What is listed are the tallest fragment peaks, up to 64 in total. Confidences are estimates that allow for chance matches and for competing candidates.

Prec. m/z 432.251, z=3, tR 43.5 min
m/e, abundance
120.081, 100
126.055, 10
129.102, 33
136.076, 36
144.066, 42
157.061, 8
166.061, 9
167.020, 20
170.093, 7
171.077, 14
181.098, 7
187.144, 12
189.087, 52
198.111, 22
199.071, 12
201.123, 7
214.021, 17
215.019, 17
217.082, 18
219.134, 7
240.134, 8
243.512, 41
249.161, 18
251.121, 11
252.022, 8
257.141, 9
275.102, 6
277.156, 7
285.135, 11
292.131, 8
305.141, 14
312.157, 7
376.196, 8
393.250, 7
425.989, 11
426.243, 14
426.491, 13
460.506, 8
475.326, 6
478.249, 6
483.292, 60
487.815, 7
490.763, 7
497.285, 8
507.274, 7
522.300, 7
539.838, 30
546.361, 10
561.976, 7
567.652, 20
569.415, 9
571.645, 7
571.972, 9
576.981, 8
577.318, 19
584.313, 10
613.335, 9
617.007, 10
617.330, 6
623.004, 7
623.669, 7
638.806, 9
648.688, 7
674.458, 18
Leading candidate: DTLYQKAKKLS [very high]
PTMs: none; Monoisotopic mass: 1293.7293 Da; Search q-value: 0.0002; Protein match: 26S proteasome non-ATPase regulatory subunit 11 (LOC113499054, A0A7E5W3L0); Position in protein: 411-421; Taxon: Trichoplusia ni; Neutral mass: 1293.731 Da
Fragment matches: 219.134 -> y2, 475.326 -> y4, 546.361 -> y5, 674.458 -> y6, 483.292 -> y8 2+, 539.838 -> y9 2+, 217.082 -> b2, 201.123 -> y2-H2O, 393.250 -> y7-NH3 2+, 199.071 -> b2-H2O, 312.157 -> b3-H2O, 189.087 -> a2, 426.243 -> prec-H2O 3+, 136.076 -> imm(Y)

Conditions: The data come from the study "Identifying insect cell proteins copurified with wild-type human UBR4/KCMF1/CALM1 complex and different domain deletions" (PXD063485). Sample source (organism): Trichoplusia ni. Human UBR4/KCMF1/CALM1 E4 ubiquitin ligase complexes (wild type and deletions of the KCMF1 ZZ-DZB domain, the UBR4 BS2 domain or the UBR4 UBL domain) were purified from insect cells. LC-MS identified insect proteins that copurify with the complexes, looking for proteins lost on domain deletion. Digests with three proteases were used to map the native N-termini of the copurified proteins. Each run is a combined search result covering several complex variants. Recorded for this sample: strain: High Five cells; material: purified recombinant human UBR4/KCMF1/CALM1 complex with copurified insect proteins; extract: HisTrap affinity and size-exclusion purification. Proteolytic enzyme: Asp-N. Precursors were fragmented using HCD; instrument: Orbitrap Exploris 480.